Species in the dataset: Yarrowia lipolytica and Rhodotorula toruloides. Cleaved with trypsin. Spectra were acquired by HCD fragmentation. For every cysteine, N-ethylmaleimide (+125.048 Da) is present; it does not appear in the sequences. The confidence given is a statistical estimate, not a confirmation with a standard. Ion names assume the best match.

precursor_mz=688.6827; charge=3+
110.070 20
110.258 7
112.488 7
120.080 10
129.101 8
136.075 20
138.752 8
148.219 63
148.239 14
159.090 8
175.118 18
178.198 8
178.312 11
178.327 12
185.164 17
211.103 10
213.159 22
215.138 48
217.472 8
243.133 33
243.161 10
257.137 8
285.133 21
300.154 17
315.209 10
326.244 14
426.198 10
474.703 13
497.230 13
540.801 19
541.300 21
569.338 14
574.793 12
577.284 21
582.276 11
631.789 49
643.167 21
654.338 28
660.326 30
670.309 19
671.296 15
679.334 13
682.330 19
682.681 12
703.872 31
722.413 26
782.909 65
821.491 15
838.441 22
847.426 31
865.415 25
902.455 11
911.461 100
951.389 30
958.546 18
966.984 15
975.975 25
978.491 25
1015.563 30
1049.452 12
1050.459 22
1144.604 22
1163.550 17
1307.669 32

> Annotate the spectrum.
110.070 = Imm-H; 136.075 = Imm-Y; 175.118 = y1+; 215.138 = a2+; 243.133 = b2+; 300.154 = b3+; 654.338 = y11++; 682.681 = precursor-H2O+++; 703.872 = y12++; 722.413 = y6+; 782.909 = y14++; 821.491 = y7+; 847.426 = y15++; 902.455 = y17-H2O++; 911.461 = y17++; 958.546 = y8+; 966.984 = y18-H2O++; 975.975 = y18++; 1015.563 = y9+; 1144.604 = y10+; 1307.669 = y11+

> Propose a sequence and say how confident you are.
LEGAEGTVYEGHVYAISLR
Confidence: secure
Other possibilities: none

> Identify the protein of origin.
BY PROTMAP: gi|472583750|gb|EMS21374.1| ubiquitin-conjugating enzyme E2 C [Rhodosporidium toruloides NP11] gi|647402168|emb|CDR48448.1| RHTO0S18e00276g1_1 [Rhodosporidium toruloides] (FGENESH: predicted gene_4.121, A0A0K3C9Q0, Rhodotorula toruloides), residues 73 to 91; number of other genes with the same peptide: 1.

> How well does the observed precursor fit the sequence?
The calculated m/z comes out at 688.6847, for an error of -3.0 ppm.

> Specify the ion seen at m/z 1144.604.
At m/z 1144.604: y10+, corresponding to the last 10 residues (EGHVYAISLR), charge 1+.

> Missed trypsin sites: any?
None were missed.